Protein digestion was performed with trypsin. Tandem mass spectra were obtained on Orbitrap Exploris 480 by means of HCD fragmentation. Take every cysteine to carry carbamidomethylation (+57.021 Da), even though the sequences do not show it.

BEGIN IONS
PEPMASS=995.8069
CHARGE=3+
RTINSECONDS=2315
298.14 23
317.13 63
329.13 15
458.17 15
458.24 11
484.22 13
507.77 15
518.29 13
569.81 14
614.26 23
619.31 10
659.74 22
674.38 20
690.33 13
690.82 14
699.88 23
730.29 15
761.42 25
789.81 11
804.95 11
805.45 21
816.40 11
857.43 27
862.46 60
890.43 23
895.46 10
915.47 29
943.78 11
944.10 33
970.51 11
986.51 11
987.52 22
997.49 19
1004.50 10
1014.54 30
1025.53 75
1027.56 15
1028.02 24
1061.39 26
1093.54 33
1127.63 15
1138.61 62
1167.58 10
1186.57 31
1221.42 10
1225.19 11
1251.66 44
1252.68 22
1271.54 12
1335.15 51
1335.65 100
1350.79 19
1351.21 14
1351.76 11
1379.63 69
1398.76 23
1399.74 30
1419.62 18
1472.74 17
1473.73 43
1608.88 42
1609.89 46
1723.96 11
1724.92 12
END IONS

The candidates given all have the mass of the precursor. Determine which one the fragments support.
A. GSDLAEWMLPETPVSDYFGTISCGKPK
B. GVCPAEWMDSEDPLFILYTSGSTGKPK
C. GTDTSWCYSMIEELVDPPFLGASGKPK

Pick B, GVCPAEWMDSEDPLFILYTSGSTGKPK.

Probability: 0.99
Labelled peaks:
674.38 y(7)
761.42 y(8) +S
862.46 y(9) +T
1025.53 y(10) +Y
1138.61 y(11) +L
569.81 y(11)²⁺
1398.76 y(13) +FI
699.88 y(13)²⁺
1608.88 y(15) +PL
804.95 y(15)²⁺
1723.96 y(16) +D
970.51 y(18)²⁺ +SE
1028.02 y(19)²⁺ +D
1093.54 y(20)²⁺ +M
1186.57 y(21)²⁺ +W
1335.15 y(24)²⁺ +PAE
890.43 y(24)³⁺
943.78 y(25)³⁺ +C
317.13 b(3) +GVC
614.26 b(6) +PAE
298.14 int PAE
329.13 int CPA
458.17 int CPAE
484.22 int PAEW
730.29 int PAEWMD
1335.65 y(24)²⁺+i
1609.89 y(15)+i